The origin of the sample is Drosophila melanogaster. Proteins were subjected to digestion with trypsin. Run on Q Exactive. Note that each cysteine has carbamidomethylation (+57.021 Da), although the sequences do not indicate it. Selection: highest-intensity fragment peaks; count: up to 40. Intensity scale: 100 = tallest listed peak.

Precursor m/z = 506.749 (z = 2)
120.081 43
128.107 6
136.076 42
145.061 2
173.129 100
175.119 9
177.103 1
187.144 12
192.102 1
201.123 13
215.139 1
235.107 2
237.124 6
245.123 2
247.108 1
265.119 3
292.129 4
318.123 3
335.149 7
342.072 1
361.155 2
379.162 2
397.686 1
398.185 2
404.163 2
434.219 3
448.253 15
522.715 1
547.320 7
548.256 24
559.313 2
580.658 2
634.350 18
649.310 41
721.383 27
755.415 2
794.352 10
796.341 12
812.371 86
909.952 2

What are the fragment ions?
175.119 y1 +R | 335.149 y2 +C | 434.219 y3 +V | 548.256 y4 +N | 649.310 y5 +T | 812.371 y6 +Y | 201.123 b2 +SI | 318.123 y2-NH3 | 794.352 y6-H2O | 397.686 y6-H2O 2+ | 173.129 a2 | 237.124 int YT-CO | 247.108 int YT-H2O | 265.119 int YT | 379.162 int YTN | 136.076 immonium Y

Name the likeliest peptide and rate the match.
SIYTNVCR
Match probability: 0.99

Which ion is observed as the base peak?
The m/z 173.129 peak is a2, meaning the first 2 residues (SI), charge 1+, minus CO.

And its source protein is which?
Dynein, axonemal, heavy chain 3, isoform D (Dnah3, Q9VZ77), residues 3606 to 3613.

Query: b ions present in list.
b2.

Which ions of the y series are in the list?
y1, y2, y3, y4, y5 and y6.